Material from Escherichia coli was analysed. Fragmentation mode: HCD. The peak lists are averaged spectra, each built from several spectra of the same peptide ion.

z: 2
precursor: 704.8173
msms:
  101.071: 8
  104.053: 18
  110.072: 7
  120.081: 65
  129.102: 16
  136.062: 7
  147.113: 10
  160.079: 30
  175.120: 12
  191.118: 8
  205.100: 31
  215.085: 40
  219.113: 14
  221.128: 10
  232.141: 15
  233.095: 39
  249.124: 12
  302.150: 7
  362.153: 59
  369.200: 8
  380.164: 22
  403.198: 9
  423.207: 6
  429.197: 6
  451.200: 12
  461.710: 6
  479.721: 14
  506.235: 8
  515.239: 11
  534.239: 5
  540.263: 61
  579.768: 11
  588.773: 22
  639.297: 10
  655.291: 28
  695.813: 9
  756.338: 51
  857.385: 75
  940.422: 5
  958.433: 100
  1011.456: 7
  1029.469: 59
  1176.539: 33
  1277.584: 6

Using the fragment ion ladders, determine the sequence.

The precursor ion at m/z 704.8173 carries charge 2+, so its neutral mass is 1407.620 Da.

y series | from C-terminus | start H2O + H+ (19.018):
y1 175.120: +156.102 = R
y2 232.141: +57.021 = G
y3 369.200: +137.059 = H
y5 540.263: +171.063 = maybe G + N; order not shown
y6 655.291: +115.028 = D
y7 756.338: +101.047 = T
y8 857.385: +101.047 = T
y9 958.433: +101.048 = T
y10 1029.469: +71.036 = A
y11 1176.539: +147.070 = F
y12 1277.584: +101.045 = T
From the final y ion to the whole peptide (MH+): 131.04 = M

Start at 1.007 (a proton) and follow the b series from the N-terminus:
b2 233.095: +232.088 = maybe M + T; order not shown
b3 380.164: +147.069 = F
b4 451.200: +71.036 = A

So far the sequence reads MTFATTTD(171.063 Da)HGR, with masses in place of the unread parts.

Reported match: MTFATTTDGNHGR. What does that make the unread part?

Gap 171.063 -> GN (171.064)
Whole peptide: calculated 1407.620 Da, measured 1407.620.

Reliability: confident
Assignments: 104.05 is immonium M, 110.07 is immonium H, 120.08 is immonium F, 175.12 is y1, 191.12 is internal FA-CO, 205.10 is a2, 215.09 is b2-H2O, 219.11 is internal FA, 221.13 is internal TF-CO, 232.14 is y2, 233.10 is b2, 249.12 is internal TF, 362.15 is b3-H2O, 369.20 is y3, 380.16 is b3, 423.21 is a4, 429.20 is y8++, 451.20 is b4, 479.72 is y9++, 506.24 is y10-H2O++, 515.24 is y10++, 534.24 is b5-H2O, 540.26 is y5, 579.77 is y11-H2O++, 588.77 is y11++, 639.30 is y12++, 655.29 is y6, 695.81 is parent-H2O++, 756.34 is y7, 857.39 is y8, 940.42 is y9-H2O, 958.43 is y9, 1011.46 is y10-H2O, 1029.47 is y10, 1176.54 is y11, 1277.58 is y12